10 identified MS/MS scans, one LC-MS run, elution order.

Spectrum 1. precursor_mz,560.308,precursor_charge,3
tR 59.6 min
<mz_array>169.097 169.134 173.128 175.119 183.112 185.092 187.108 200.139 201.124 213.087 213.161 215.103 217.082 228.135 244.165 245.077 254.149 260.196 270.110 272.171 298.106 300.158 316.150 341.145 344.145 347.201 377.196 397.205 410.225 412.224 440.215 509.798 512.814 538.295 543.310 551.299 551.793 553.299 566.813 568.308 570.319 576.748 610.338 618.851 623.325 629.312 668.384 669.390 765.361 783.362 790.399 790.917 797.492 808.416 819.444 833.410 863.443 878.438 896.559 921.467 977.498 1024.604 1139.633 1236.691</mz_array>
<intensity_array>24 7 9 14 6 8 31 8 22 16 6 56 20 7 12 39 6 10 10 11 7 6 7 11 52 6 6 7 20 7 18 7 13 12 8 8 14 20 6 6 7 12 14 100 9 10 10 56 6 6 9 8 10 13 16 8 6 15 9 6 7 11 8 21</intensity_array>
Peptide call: VDEVPDGAVKPPTNKL
Probability correct: 90%
Alternative assignments: nothing close
Modified residues: none
Explained intensity: 61%
Backbone bonds with an ion: 9 of 15
Neutral mass: 1677.902 Da
Peak labels: y2 at 260.196; y6 at 669.390; y7 at 797.492; y8 at 896.559; y10 at 1024.604; y10(2+) at 512.814; y11 at 1139.633; y11(2+) at 570.319; y12 at 1236.691; y12(2+) at 618.851; y13(2+) at 668.384; b2 at 215.103; b3 at 344.145; b8 at 783.362; y12-17(2+) at 610.338; a2 at 187.108; a3 at 316.150; int. PD-28 at 185.092; int. PD at 213.087; int. DE-28 at 217.082; int. GAV at 228.135; int. DE at 245.077; int. PDG at 270.110; int. PDGA at 341.145; int. PDGAV at 440.215; int. PPTNK at 538.295; int. PDGAVK at 568.308

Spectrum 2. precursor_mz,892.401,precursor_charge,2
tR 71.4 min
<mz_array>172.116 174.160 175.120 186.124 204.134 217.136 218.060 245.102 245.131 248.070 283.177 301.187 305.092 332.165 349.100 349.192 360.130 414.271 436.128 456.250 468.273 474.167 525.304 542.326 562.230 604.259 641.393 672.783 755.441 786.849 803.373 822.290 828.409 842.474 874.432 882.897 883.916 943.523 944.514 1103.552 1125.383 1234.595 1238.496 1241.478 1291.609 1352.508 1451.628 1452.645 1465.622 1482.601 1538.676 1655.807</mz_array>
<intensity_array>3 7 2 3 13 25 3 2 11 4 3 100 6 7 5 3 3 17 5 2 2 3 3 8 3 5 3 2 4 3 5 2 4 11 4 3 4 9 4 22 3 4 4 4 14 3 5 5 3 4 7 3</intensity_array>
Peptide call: MLSC[Carbamidomethyl]GMC[Carbamidomethyl]TSNVQLPGK picked at isotope +1
Probability correct: 99%
Alternative assignments: nothing close
Modified residues: carbamidomethylation on C4 and carbamidomethylation on C7
Explained intensity: 79%
Backbone bonds with an ion: 13 of 15
Neutral mass: 1782.787 Da (M+1 peak)
Peak labels: y2 at 204.134; y3 at 301.187; y4 at 414.271; y5 at 542.326; y6 at 641.393; y7 at 755.441; y8 at 842.474; y9 at 943.523; y10 at 1103.552; y11 at 1234.595; y12 at 1291.609; y13 at 1451.628; y14 at 1538.676; b2 at 245.131; b3 at 332.165; b11 at 1241.478; b13 at 1482.601; y2-18 at 186.124; y3-18 at 283.177; y5-17 at 525.304; b7-18 at 822.290; b10-17 at 1125.383; b12-17 at 1352.508; a2 at 217.136; precursor-18(2+) at 882.897; int. C[Carbamidomethyl]G at 218.060; int. SC[Carbamidomethyl] at 248.070; int. SC[Carbamidomethyl]G at 305.092; int. C[Carbamidomethyl]GM at 349.100

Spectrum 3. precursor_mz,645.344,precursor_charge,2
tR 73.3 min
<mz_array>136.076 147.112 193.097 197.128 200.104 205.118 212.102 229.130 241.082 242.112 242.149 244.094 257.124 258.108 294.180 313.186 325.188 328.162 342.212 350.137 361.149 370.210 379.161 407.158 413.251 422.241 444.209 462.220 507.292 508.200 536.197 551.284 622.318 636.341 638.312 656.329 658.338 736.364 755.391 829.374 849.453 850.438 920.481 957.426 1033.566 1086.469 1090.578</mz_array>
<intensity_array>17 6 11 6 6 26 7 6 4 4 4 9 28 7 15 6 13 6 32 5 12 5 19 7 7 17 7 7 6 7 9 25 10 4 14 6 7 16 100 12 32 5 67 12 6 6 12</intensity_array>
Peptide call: AGAGIALNDNFVK
Probability correct: 98%
Alternative assignments: nothing close
Modified residues: none
Explained intensity: 38%
Backbone bonds with an ion: 8 of 12
Neutral mass: 1288.673 Da
Peak labels: y1 at 147.112; y4 at 507.292; y5 at 622.318; y6 at 736.364; y7 at 849.453; y8 at 920.481; y9 at 1033.566; y10 at 1090.578; b3 at 200.104; b4 at 257.124; b5 at 370.210; a4 at 229.130; a5 at 342.212; precursor-18(2+) at 636.341; int. AGI at 242.149; int. AGIA at 313.186

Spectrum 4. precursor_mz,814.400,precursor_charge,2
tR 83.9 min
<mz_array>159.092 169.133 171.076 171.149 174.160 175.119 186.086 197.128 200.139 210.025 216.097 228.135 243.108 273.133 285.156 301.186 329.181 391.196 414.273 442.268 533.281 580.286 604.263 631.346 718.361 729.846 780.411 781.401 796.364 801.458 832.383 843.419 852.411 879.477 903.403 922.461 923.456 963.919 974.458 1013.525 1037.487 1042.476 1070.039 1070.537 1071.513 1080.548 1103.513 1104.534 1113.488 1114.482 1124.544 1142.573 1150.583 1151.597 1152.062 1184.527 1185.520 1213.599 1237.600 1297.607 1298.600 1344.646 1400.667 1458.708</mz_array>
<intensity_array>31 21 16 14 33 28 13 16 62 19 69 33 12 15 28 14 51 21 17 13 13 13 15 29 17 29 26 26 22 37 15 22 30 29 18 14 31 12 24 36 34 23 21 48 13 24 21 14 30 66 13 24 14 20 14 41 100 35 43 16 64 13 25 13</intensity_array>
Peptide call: NLYSLNAGSLTMSEK
Probability correct: 85%
Alternative assignments: nothing close
Modified residues: none
Explained intensity: 18%
Backbone bonds with an ion: 6 of 14
From protein: UTP--glucose-1-phosphate uridylyltransferase (UGP2, O35156)
Position in protein: 407-421
Neutral mass: 1626.785 Da
Peak labels: y8 at 852.411; y9 at 923.456; y10 at 1037.487; y11 at 1150.583; y12 at 1237.600; y13 at 1400.667; b2 at 228.135; b3 at 391.196; b9-17 at 903.403; a2 at 200.139

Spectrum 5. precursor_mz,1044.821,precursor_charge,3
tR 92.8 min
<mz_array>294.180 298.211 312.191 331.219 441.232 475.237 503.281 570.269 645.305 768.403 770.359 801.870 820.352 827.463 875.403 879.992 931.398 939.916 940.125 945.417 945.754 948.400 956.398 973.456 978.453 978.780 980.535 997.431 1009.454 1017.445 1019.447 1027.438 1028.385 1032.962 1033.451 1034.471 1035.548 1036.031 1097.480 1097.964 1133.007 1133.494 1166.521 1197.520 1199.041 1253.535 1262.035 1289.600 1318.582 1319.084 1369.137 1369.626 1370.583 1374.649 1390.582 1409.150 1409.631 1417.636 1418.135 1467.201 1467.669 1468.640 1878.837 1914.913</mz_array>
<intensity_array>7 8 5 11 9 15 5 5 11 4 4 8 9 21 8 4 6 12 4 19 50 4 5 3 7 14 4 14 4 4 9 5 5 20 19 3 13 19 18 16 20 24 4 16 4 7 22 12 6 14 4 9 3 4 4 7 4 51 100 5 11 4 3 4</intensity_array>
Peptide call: VVVPTIEEAEADEFPTDGEVTAQEEDRR picked at isotope +1
Probability correct: 90%
Alternative assignments: nothing close
Modified residues: none
Explained intensity: 60%
Backbone bonds with an ion: 13 of 27
Neutral mass: 3131.441 Da (M+1 peak)
Peak labels: y2 at 331.219; y11 at 1289.600; y11(2+) at 645.305; y14(2+) at 801.870; y15(2+) at 875.403; y16 at 1878.837; y16(2+) at 939.916; y17(2+) at 997.431; y18(2+) at 1032.962; y19(2+) at 1097.480; y20(2+) at 1133.007; y21(2+) at 1197.520; y22(2+) at 1262.035; y23(2+) at 1318.582; y25(2+) at 1417.636; y25(3+) at 945.417; b3 at 298.211; y16-17(2+) at 931.398; y22-17(2+) at 1253.535; int. PTI-18 at 294.180; int. PTI at 312.191; int. PTIE at 441.232; y25(3+) M+1 at 945.754; y23(2+) M+1 at 1319.084; y25(2+) M+1 at 1418.135

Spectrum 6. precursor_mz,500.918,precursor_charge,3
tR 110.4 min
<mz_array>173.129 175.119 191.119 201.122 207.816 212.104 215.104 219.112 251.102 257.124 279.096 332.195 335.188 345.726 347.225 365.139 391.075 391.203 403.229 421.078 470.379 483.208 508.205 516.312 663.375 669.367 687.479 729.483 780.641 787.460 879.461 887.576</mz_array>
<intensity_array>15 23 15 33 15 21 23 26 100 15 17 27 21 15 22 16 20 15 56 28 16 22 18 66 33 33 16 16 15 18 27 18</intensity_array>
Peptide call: DYASALDTFIAGQK picked at isotope +1
Probability correct: 99%
Alternative assignments: nothing close
Modified residues: none
Explained intensity: 44%
Backbone bonds with an ion: 7 of 13
From protein: Protein SGT1 homolog (Sugt1, A0A8C2MWC2)
Position in protein: 94-107
Neutral mass: 1499.732 Da (M+1 peak)
Peak labels: y3 at 332.195; y4 at 403.229; y5 at 516.312; y6 at 663.375; y8 at 879.461; b2 at 279.096; b5 at 508.205; a2 at 251.102; int. AGQ at 257.124

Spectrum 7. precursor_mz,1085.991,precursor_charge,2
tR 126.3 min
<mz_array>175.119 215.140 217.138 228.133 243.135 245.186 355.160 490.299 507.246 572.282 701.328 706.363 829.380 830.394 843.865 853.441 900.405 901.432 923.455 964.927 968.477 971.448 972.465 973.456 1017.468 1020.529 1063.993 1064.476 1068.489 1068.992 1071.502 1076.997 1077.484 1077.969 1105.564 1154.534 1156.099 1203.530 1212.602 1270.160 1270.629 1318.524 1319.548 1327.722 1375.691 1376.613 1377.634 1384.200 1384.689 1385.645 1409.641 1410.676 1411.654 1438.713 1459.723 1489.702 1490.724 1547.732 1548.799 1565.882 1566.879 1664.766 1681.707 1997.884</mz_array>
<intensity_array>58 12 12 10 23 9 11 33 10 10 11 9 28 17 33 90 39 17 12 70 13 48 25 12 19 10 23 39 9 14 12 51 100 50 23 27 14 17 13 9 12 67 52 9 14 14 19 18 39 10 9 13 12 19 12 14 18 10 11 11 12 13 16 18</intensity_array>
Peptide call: IEIESFFEGEDFSETLTR plus a sodium ion in place of a proton (+21.982 Da), site not determined
Probability correct: 90%
Alternative assignments: nothing close
Neutral mass: 2169.967 Da
Peak labels: y1 at 175.119; y4 at 490.299; y6 at 706.363; y7 at 853.441; y8 at 968.477; y10 at 1154.534; y14(2+) at 843.865; y16(2+) at 964.927; b2 at 243.135; b5 at 572.282; b8 at 1017.468; b10 at 1203.530; b11 at 1318.524; b14 at 1681.707; a2 at 215.140; precursor-18(2+) at 1076.997; precursor-17(2+) at 1077.484

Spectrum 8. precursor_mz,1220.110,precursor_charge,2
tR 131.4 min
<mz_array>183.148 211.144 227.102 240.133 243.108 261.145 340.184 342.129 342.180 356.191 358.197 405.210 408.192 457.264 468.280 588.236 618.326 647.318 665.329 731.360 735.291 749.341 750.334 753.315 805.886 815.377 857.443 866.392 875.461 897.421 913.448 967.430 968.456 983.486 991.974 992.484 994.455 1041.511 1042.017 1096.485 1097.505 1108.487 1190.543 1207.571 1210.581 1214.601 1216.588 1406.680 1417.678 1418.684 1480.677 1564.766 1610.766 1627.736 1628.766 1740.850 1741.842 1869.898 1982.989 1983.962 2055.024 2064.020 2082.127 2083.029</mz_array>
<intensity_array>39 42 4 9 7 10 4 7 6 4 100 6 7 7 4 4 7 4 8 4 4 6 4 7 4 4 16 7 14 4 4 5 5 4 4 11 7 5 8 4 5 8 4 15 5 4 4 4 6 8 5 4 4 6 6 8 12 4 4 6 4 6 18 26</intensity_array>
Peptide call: EKPYFPIPEDYTFIQNVPLE
Probability correct: 90%
Alternative assignments: nothing close
Modified residues: none
Explained intensity: 40%
Backbone bonds with an ion: 7 of 19
Neutral mass: 2438.205 Da
Peak labels: y2 at 261.145; y3 at 358.197; y4 at 457.264; y13 at 1564.766; b5 at 665.329; b7 at 875.461; b10 at 1216.588; b14 at 1740.850; b16(2+) at 991.974; b17(2+) at 1041.511; y3-18 at 340.184; b2-18 at 240.133; b5-18 at 647.318; b17-18 at 2064.020; int. PED at 342.129; int. IQN at 356.191; int. PYF at 408.192; int. PYFPI at 618.326; b17(2+) M+1 at 1042.017; b14 M+1 at 1741.842

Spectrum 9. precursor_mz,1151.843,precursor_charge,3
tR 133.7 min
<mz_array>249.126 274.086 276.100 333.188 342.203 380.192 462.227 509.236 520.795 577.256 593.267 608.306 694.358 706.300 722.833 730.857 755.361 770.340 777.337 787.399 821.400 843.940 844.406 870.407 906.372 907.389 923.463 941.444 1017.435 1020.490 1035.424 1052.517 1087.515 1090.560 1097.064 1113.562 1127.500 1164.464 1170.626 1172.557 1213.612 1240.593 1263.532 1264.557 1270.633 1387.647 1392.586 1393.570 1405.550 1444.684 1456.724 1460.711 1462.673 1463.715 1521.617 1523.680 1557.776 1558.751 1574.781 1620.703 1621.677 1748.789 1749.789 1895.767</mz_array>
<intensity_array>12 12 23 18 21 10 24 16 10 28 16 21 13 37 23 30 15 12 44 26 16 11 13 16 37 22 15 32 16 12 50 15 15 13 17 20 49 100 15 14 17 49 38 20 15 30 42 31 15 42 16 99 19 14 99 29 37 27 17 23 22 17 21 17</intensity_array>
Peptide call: LEHEVFDAGELFGIM[Oxidation]QVEEVEEEAEDEASR picked at isotope +1
Probability correct: 95%
Alternative assignments: nothing close
Modified residues: oxidation on M15
Explained intensity: 55%
Backbone bonds with an ion: 23 of 29
From protein: Tubulin tyrosine ligase-like family, member 12 (Ttll12, G3HXU0)
Position in protein: 66-95
Neutral mass: 3452.507 Da (M+1 peak)
Peak labels: y3 at 333.188; y4 at 462.227; y5 at 577.256; y6 at 706.300; y7 at 777.337; y8 at 906.372; y9 at 1035.424; y10 at 1164.464; y11 at 1263.532; y12 at 1392.586; y13 at 1521.617; y14 at 1620.703; y16 at 1895.767; b3 at 380.192; b4 at 509.236; b5 at 608.306; b6 at 755.361; b7 at 870.407; b8 at 941.444; b10 at 1127.500; b11 at 1240.593; b12 at 1387.647; b13 at 1444.684; b13(2+) at 722.833; b14 at 1557.776; int. M[Oxidation]Q at 276.100

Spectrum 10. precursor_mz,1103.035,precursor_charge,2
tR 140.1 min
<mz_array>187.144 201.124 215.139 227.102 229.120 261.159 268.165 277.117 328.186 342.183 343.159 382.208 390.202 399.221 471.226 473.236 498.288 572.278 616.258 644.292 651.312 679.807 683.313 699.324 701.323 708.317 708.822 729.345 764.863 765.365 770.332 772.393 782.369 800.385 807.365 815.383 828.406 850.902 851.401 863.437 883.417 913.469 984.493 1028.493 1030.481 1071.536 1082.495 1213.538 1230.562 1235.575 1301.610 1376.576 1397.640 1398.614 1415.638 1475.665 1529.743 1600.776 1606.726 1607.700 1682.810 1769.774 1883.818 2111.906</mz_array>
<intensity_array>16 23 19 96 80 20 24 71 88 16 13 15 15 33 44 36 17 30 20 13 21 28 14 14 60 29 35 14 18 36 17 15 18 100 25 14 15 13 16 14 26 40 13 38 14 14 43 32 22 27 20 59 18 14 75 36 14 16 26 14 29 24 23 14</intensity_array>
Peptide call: PMLETEVLDSDAGGLATIFEP
Probability correct: 99%
Alternative assignments: nothing close
Modified residues: none
Explained intensity: 40%
Backbone bonds with an ion: 10 of 20
Neutral mass: 2204.055 Da
Peak labels: b3 at 342.183; b4 at 471.226; b5 at 572.278; b6 at 701.323; b7 at 800.385; b8 at 913.469; b9 at 1028.493; b11 at 1230.562; b12 at 1301.610; b14 at 1415.638; y2-18 at 227.102; b6-18 at 683.313; b7-18 at 782.369; b14-18 at 1397.640; b17-18 at 1682.810; a7 at 772.393; int. VLD at 328.186; int. IFE at 390.202

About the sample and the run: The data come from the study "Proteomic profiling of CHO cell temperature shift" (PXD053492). This one is from Cricetulus griseus. Sample conditions: strain: CHO-K1 (monoclonal antibody producing); material: cells; medium: SFM-II; treatment: temperature shift to 31 °C. For digestion, trypsin was used. Acquired on Orbitrap Eclipse with HCD.